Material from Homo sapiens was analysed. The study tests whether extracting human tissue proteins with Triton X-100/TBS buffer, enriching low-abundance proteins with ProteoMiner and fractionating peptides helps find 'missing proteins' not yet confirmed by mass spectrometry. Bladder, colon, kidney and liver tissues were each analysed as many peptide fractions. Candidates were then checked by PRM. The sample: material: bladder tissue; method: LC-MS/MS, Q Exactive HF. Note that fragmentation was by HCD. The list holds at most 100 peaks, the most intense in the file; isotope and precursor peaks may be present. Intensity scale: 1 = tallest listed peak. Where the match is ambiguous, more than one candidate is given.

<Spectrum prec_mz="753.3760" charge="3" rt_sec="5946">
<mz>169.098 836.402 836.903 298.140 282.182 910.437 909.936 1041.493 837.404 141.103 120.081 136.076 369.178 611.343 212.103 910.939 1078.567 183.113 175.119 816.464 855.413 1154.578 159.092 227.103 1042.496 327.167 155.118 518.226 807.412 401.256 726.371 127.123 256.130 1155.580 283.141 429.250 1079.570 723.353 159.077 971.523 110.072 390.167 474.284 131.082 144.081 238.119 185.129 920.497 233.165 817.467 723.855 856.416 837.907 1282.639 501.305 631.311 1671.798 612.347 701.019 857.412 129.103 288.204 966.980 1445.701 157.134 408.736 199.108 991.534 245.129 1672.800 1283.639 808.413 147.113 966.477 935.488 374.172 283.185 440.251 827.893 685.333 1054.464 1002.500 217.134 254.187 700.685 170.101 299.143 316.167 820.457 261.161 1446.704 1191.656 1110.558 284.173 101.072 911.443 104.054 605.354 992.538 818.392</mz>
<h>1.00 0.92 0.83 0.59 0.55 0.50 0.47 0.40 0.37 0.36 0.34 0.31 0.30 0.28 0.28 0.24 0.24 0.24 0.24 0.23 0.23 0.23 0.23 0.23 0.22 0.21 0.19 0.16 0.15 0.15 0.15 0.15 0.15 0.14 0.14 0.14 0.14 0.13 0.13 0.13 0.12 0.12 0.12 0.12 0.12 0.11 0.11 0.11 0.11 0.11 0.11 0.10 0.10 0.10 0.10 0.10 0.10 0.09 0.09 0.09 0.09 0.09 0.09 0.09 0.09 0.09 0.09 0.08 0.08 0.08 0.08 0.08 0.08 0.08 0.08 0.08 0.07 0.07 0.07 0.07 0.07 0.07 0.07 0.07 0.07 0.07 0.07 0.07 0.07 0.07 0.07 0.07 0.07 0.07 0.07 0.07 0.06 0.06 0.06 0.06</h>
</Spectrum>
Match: ASPAIFPEYQLWEDHWIR [very strong, 99%]
Calculated mass: 2257.0956 Da
Error: +4.7 ppm
Precursor neutral mass: 2257.106 Da
Fragment matches:
- y(12)²⁺, 836.40
- y(12)²⁺ iso1, 836.90
- internal PAI, 282.18
- y(13)²⁺ iso1, 910.44
- y(13)²⁺, 909.94
- y(7), 1041.49
- y(12)²⁺ iso2, 837.40
- immonium F, 120.08
- immonium Y, 136.08
- y(4), 611.34
- y(13)²⁺ iso2, 910.94
- y(1), 175.12
- y(6), 855.41
- y(8), 1154.58
- immonium W, 159.09
- y(7) iso1, 1042.50
- b(4), 327.17
- internal PEYQ, 518.23
- y(5), 726.37
- b(3), 256.13
- y(8) iso1, 1155.58
- internal PAIF, 429.25
- y(10)²⁺, 723.35
- b(2), 159.08
- immonium H, 110.07
- internal PEY, 390.17
- y(3), 474.28
- a(2), 131.08
- b(3)-H2O, 238.12
- y(10)²⁺ iso1, 723.86
- y(6) iso1, 856.42
- y(12)²⁺ iso3, 837.91
- y(9), 1282.64
- internal PEYQL, 631.31
- y(12), 1671.80
- y(4) iso1, 612.35
- y(16)³⁺ iso1, 701.02
- y(6) iso2, 857.41
- y(2), 288.20
- y(14)²⁺ iso1, 966.98
- y(10), 1445.70
- y(12) iso1, 1672.80
- y(9) iso1, 1283.64
- y(14)²⁺, 966.48
- internal FPE, 374.17
- internal PAI iso1, 283.19
- b(5), 440.25
- y(12)-NH3²⁺, 827.89
- y(16)³⁺, 700.69
- y(10) iso1, 1446.70
- immonium Q, 101.07
- y(13)²⁺ iso3, 911.44